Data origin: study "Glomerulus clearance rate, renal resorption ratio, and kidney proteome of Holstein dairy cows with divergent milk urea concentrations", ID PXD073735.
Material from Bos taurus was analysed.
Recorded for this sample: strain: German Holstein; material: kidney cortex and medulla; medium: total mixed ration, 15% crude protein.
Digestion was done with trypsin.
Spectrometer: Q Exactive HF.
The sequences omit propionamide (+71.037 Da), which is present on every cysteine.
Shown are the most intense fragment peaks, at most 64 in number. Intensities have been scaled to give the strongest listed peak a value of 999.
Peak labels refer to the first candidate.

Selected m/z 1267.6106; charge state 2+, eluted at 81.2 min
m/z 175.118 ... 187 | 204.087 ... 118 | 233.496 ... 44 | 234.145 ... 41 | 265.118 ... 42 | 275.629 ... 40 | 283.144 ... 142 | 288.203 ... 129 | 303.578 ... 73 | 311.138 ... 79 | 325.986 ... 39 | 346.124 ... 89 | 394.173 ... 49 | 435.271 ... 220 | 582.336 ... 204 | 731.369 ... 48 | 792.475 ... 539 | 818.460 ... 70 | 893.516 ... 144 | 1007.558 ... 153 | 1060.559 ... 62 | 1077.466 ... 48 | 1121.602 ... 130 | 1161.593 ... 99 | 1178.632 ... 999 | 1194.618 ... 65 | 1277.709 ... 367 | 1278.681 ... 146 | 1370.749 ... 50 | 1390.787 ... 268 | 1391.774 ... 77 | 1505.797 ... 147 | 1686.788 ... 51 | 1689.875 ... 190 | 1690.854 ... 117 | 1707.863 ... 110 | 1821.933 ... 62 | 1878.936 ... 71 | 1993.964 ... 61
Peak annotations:
ion	m/z
y1 +R	175.118
y2 +I	288.203
y3 +F	435.271
y4 +F	582.336
y6 +PI	792.475
y7 +T	893.516
y8 +N	1007.558
y9 +N	1121.602
y10 +G	1178.632
y11 +V	1277.709
y12 +L	1390.787
y13 +D	1505.797
y14 +W[Oxidation]	1707.863
y15 +N	1821.933
y16 +G	1878.936
y17 +D	1993.964
b2 +FY	311.138
y10-NH3	1161.593
y14-H2O	1689.875
y14-NH3	1690.854
b3-H2O	394.173
a2	283.144
internal YT	265.118
internal TED	346.124
Likeliest peptide: FYTEDGNW[Oxidation]DLVGNNTPIFFIR (0.90)
Mods: oxidation on W8 | Calculated monoisotopic mass: 2533.1914 Da | Error: +6.0 ppm | Explained intensity: 83% | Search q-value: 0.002 | Organism: Bos taurus | Measured neutral mass: 2533.207 Da | Order not fixed by the main ion series: F1-Y2, T3-E4, P16-I17